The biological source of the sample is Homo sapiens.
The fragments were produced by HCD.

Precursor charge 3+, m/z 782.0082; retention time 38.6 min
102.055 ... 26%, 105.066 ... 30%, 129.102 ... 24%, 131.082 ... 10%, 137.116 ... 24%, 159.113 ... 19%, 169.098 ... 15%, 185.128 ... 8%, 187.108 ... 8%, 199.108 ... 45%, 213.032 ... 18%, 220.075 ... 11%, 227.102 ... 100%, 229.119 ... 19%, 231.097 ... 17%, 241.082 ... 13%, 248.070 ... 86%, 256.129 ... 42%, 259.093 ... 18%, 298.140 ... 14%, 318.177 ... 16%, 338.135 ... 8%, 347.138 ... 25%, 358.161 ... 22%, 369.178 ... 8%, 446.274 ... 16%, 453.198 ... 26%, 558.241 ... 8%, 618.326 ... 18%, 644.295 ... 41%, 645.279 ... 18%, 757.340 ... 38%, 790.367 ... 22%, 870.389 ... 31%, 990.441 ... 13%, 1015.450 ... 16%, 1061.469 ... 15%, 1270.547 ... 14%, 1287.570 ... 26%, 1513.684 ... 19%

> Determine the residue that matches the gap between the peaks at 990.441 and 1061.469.
The residue mass of alanine (A) is 71.037, which matches the gap of 71.028.

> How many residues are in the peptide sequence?
22 residues.

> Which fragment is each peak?
y3 318.177, y4 446.274, y6 618.326, y8 790.367, y10 990.441, y11 1061.469, y13 1287.570, y13++ 644.295, y15 1513.684, y15++ 757.340, y17++ 870.389, b2 248.070, b3 347.138, y13-NH3 1270.547, a2 220.075, int EP-CO 199.108, int EP 227.102, int VE 229.119, int EE-CO 231.097, int EE-H2O 241.082, int EE 259.093, int PEA 298.140, int VEE 358.161, int PEAA 369.178, int EPEP 453.198, imm E 102.055

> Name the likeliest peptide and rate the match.
SC(cam)VEEPEPEPEAAEGDGDKKGN
Estimated confidence: 99%

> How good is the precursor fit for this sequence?
The calculated m/z comes out at 782.0009, for an error of +9.3 ppm.

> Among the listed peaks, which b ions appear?
b2 and b3.